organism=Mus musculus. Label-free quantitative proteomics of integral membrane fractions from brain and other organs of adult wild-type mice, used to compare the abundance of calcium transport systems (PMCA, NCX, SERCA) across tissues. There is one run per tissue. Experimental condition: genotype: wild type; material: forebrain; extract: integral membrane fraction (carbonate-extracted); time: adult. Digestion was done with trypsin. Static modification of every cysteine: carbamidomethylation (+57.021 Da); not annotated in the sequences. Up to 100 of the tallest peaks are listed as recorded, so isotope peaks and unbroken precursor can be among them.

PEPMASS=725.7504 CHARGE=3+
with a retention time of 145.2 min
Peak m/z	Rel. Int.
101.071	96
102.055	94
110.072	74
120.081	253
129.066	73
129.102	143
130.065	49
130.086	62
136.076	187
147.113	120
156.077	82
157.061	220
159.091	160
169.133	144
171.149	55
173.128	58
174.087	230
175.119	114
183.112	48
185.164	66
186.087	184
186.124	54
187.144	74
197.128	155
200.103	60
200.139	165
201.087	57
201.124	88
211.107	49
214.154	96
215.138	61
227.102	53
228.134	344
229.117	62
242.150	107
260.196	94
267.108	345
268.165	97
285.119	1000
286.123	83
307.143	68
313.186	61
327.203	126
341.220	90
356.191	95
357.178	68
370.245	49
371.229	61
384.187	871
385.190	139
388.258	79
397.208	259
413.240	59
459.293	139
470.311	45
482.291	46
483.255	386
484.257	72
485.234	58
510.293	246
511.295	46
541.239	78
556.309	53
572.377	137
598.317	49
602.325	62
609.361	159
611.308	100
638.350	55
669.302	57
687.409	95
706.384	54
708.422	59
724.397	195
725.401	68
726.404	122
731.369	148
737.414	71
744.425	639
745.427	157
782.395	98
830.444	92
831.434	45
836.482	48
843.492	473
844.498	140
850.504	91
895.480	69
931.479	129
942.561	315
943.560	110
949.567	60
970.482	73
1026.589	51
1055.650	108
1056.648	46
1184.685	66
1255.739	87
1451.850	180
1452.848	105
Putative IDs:
1) [+27.9949]-AGQVVQIPVAEIVVGDIAQIK, 90%
Calculated mass: 2174.2311 Da
Mass error: -0.8 ppm
Share of listed intensity explained: 72%
Protein match: Plasma membrane calcium-transporting ATPase 2 (Atp2b2, Q9R0K7)
Location: 197-217
Organism: Mus musculus
Precursor neutral mass: 2174.229 Da
Residues the ladder does not order: A1-G2, P8-A10
Explained peaks: 101.071 is Q immonium; 102.055 is E immonium; 129.066 is a2; 129.102 is y1-H2O; 130.086 is y1-NH3; 147.113 is y1; 157.061 is b2; 169.133 is internal PV-CO; 186.087 is internal GQ; 197.128 is internal PV; 200.103 is internal AQ; 200.139 is internal QV-CO; 201.087 is internal AE; 201.124 is internal DI-CO; 214.154 is internal QI-CO; 228.134 is internal QV; 229.117 is internal DI; 242.150 is internal QI; 260.196 is y2; 267.108 is b3-H2O; 268.165 is internal PVA; 285.119 is b3; 286.123 is b3 13C; 313.186 is internal IAQ; 327.203 is internal QVV; 341.220 is internal VQI; 356.191 is a4; 357.178 is internal GDIA; 370.245 is y3-H2O; 371.229 is y3-NH3; 384.187 is b4; 385.190 is b4 13C; 388.258 is y3; 397.208 is internal PVAE; 413.240 is y8-H2O^2; 459.293 is y4; 483.255 is b5; 484.257 is b5 13C; 510.293 is internal PVAEI; 511.295 is internal PVAEI 13C; 572.377 is y5; 609.361 is internal PVAEIV; 611.308 is b6; 687.409 is y6; 706.384 is b7-H2O; 744.425 is y7; 745.427 is y7 13C; 843.492 is y8; 844.498 is y8 13C; 942.561 is y9; 943.560 is y9 13C; 1055.650 is y10; 1056.648 is y10 13C; 1184.685 is y11; 1451.850 is y14; 1452.848 is y14 13C